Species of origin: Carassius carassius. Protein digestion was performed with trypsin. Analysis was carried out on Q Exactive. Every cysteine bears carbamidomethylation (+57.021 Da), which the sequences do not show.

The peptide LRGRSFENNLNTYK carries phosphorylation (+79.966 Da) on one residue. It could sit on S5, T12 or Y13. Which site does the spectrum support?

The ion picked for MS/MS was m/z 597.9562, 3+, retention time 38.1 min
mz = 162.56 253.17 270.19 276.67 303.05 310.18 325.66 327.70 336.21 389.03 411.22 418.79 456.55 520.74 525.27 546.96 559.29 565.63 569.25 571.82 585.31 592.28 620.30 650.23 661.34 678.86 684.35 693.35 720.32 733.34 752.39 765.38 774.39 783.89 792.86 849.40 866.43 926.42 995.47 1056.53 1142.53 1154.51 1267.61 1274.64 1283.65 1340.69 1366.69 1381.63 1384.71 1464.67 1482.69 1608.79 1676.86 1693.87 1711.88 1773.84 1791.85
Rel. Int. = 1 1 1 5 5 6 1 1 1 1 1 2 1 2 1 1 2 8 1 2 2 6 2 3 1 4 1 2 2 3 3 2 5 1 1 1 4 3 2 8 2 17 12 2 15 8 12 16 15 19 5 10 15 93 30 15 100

S5 accounts for b9 at 1154.51, b10 at 1267.61 and b11 at 1381.63, which T12 cannot do. Evidence: b9 at 1154.51, b10 at 1267.61 and b11 at 1381.63. Fits S5. Does not fit Y13. It is on S5, making the peptide LRGRS[+79.9663]FENNLNTYK.

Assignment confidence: secure
Peak labels: b2-NH3 253.17; b2 270.19; b5-H3PO4(2+) 276.67; y2 310.18; b5(2+) 325.66; y3 411.22; b8(2+) 520.74; y4 525.27; b9-NH3(2+) 569.25; b10-H3PO4(2+) 585.31; precursor-NH3(3+) 592.28; y6 752.39; b13-H3PO4(2+) 774.39; y7-NH3 849.40; y7 866.43; b7 926.42; y8 995.47; b9-H3PO4 1056.53; y9 1142.53; b9 1154.51; b10 1267.61; b11-H3PO4 1283.65; b11 1381.63; b12-H3PO4 1384.71; b12-H2O 1464.67; b12 1482.69; precursor 1791.85